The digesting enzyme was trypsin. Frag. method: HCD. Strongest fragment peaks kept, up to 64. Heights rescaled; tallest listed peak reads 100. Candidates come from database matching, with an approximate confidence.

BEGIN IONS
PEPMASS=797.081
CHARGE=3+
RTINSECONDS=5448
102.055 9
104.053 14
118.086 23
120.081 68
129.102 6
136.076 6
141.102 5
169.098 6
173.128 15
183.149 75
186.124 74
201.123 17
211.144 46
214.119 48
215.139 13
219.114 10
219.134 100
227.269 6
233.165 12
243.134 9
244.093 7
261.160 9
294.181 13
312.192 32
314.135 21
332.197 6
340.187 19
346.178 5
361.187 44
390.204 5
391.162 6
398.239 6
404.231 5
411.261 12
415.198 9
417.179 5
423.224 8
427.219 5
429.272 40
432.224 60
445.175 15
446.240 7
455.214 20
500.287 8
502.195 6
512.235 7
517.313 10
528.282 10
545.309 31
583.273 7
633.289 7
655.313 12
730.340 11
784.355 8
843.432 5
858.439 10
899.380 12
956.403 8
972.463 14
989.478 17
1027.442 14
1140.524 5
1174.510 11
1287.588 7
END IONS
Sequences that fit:
- NVFALPTDMPIEDGAFIEPITV (0.90)
Molecular formula: C110H169N23O34S | Bonds covered: 9 of 21 | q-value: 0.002 | Termini: one end was not made by the enzyme | Residues the ladder does not order: N1-V2, P6-D8, P10-E18, P19-I20
Assignments: immonium E 102.055, immonium M 104.053, y1 118.086, immonium F 120.081, internal LP-CO 183.149, a2 186.124, y2-H2O 201.123, internal LP 211.144, b2 214.119, internal IT 215.139, internal FA 219.114, y2 219.134, internal FI-CO 233.165, internal IE 243.134, internal DGA 244.093, internal FI 261.160, internal LPT-H2O 294.181, internal LPT 312.192, internal PTD 314.135, internal FAL 332.197, internal PIE 340.187, b3 361.187, internal FIE 390.204, internal DGAF 391.162, a4 404.231, y4-H2O 411.261, b4-NH3 415.198, internal LPTD 427.219, y4 429.272, b4 432.224, internal PTDM 445.175, internal PIED 455.214, internal PIEDG 512.235, a5 517.313, b5-NH3 528.282, b5 545.309, internal PIEDGA 583.273, internal PTDMPI 655.313, b8 858.439, b9 989.478